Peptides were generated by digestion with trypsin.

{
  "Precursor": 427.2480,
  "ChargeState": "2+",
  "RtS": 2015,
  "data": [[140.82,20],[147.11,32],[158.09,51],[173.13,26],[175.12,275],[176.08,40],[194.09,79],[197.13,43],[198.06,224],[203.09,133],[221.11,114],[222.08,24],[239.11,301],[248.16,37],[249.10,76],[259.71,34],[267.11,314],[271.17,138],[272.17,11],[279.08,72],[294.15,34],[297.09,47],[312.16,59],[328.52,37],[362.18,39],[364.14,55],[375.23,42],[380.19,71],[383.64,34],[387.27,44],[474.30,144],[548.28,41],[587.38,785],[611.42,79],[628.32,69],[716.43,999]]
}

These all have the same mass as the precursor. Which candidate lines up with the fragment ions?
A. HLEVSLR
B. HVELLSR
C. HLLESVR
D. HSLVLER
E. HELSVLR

Candidate E: HELSVLR.

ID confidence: very high
Assignments: 716.43 [y6], 587.38 [y5], 267.11 [b2], 239.11 [a2], 175.12 [y1], 474.30 [y4], 271.17 [y2-NH3], 249.10 [b2-H2O], 380.19 [b3], 158.09 [y1-NH3], 387.27 [y3], 548.28 [b5-H2O], 362.18 [b3-H2O]